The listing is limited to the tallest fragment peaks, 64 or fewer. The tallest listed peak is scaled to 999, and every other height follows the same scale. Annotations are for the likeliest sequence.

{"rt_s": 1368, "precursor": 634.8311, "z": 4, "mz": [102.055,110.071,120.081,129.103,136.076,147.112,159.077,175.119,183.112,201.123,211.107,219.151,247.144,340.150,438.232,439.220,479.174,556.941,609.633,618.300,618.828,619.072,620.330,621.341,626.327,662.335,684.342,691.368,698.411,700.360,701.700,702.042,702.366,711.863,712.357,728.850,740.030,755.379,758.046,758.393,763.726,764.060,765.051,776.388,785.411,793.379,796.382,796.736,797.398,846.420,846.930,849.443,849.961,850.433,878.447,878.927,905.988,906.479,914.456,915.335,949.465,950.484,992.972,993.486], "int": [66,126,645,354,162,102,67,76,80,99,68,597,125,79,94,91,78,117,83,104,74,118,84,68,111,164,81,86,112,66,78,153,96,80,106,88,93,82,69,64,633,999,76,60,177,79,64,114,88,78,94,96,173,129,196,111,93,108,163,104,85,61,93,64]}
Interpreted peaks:
* 175.12 = y_1
* 684.34 = y_5
* 755.38 = y_6
* 728.85 = y_12^2+
* 793.38 = y_13^2+
* 878.45 = y_15^2+
* 609.63 = y_16^3+
* 949.47 = y_17^2+
* 992.97 = y_18^2+
* 662.34 = y_18^3+
* 211.11 = b_2
* 340.15 = b_3
* 439.22 = b_4
* 556.94 = b_16^3+
* 618.30 = b_18^3+
* 797.40 = b_15-H2O^2+
* 183.11 = a_2
* 102.06 = Imm-E
* 110.07 = Imm-H
* 120.08 = Imm-F
Sequence: (pyro)-QVEVLSAAGLEHQHEGLASM(ox)FKR - highly likely, 90%; or FVADYEIKFGESHGEKPAPTGKK picked at isotope +1 - less likely, 5%
The evidence is split between these peptides.
Mods: cyclisation to pyroglutamate on the N-terminus and oxidation on M20
Elemental formula: C110H174N32O35S
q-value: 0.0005
Source protein: Dinitrogenase iron-molybdenum cofactor (DEACI_1028, A0A8S0Y279)
Protein's organism: Acididesulfobacillus acetoxydans
Order not shown by the fragments: Q1-V2, G9-L10, H12-G16, S19-K22

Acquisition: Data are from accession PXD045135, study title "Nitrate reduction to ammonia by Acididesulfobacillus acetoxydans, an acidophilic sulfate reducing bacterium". The sample material stems from Acididesulfobacillus acetoxydans. Sample conditions: strain: DSM 29876; material: cells; medium: anoxic basal medium with glycerol and yeast extract; time: mid-exponential phase; treatment: sulfate as electron acceptor (20 mM sulfate). The peptides result from digestion with trypsin. The spectra come from Orbitrap Exploris 480, and fragmentation was by HCD.